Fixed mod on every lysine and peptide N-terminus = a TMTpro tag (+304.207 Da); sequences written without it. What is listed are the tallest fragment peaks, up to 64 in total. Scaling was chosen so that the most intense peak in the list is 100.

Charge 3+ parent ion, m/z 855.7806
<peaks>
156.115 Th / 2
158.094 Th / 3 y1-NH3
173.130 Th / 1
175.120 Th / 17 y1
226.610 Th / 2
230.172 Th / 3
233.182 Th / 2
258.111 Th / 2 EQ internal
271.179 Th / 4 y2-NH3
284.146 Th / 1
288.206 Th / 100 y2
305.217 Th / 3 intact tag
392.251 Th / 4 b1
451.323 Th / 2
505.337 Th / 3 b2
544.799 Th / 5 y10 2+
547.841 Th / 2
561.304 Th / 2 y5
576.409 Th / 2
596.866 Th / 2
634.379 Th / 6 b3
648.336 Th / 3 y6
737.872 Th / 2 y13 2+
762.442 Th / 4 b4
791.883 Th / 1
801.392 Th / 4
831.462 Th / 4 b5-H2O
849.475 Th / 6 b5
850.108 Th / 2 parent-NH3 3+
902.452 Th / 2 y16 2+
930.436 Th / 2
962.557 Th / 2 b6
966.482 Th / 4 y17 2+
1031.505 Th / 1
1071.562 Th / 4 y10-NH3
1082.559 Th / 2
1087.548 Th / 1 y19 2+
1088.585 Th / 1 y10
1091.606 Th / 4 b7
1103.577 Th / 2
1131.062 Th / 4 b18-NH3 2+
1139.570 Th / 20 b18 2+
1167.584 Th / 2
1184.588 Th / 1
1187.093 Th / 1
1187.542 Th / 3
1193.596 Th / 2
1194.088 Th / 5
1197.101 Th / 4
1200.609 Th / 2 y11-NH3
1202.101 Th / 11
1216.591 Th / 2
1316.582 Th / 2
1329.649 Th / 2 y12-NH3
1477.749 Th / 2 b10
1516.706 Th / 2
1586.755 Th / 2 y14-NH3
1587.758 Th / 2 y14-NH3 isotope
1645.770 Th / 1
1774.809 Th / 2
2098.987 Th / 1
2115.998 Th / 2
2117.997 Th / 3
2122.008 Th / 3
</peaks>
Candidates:
1) SIEQSIEQEEGLNRSSADLR (confident, 99%)
PTMs: only the fixed ones; Intensity explained: 74%; Backbone bonds with an ion: 12 of 19; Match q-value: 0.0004; Protein's organism: Mus musculus; Order not shown by the fragments: Q8-E10, G11-R14, S16-D18

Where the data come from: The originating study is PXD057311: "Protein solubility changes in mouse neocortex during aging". The material is from Mus musculus. Experimental condition: run type: fraction series; material: neocortex; fraction: basic pH fraction 30. Proteins were proteolysed with trypsin. Instrument and fragmentation method: Orbitrap Exploris 480, HCD.